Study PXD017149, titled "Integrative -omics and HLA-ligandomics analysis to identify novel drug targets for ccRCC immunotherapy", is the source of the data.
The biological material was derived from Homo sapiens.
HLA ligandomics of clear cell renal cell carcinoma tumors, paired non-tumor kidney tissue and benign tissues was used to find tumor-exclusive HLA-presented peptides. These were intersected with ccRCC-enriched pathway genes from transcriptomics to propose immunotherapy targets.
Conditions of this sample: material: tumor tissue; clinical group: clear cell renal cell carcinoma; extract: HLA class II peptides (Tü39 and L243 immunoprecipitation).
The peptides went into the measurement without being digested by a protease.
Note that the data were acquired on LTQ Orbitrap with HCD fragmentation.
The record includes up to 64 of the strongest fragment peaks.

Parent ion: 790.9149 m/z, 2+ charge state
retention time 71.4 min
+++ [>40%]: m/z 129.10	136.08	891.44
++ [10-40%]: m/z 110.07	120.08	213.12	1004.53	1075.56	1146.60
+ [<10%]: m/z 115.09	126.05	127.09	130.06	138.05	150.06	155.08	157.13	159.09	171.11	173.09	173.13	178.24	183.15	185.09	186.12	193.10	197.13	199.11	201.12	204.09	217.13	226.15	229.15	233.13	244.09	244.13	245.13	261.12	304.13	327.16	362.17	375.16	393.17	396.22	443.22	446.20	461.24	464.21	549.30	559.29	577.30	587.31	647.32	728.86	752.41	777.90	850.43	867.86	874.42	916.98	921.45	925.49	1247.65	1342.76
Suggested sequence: LGYTAAIPFWRNTA [secure]
PTMs: none; Chemical formula: C75H109N19O19; Precursor error: +0.3 ppm; Intensity explained: 55%; Backbone bonds with an ion: 8 of 13; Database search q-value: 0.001; Protein: Protein tweety homolog 3 (TTYH3, Q9C0H2); Protein positions: 179-192; Taxon: Homo sapiens; Stretches of unproven order: L1-G2, P8-F9, R11-A14
Peaks accounted for: 891.44 is y7; 136.08 is imm. Y; 120.08 is imm. F; 1075.56 is y9; 1004.53 is y8; 1146.60 is y10; 244.13 is int(TAA); 1247.65 is y11; 559.29 is b6-H2O; 577.30 is b6; 874.42 is y7-NH3; 159.09 is imm. W; 173.09 is y2-H2O; 587.31 is int(PFWR); 461.24 is y4; 549.30 is a6; 171.11 is b2; 647.32 is y5; 393.17 is int(GYTA); 217.13 is int(PF-CO); 245.13 is int(PF)